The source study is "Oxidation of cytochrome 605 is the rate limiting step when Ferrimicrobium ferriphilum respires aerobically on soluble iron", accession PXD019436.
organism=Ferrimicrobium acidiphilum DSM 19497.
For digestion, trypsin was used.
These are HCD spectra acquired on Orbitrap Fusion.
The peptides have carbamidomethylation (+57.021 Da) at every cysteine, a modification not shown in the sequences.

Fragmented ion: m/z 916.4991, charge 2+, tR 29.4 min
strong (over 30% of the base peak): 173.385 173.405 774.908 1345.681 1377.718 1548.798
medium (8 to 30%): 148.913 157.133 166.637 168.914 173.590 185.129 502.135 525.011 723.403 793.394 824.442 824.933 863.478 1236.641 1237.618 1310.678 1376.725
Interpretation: AIVPSGASTGKFEAVELR
Estimated confidence: 0.60
Competing matches: anything else (prob. 0.40)
Observed mass: 1830.984 Da
Fragment matches: 774.908 is y15^2, 1548.798 is y15, 824.442 is y16^2, 185.129 is b2, 1236.641 is y11, 863.478 is y7, 157.133 is a2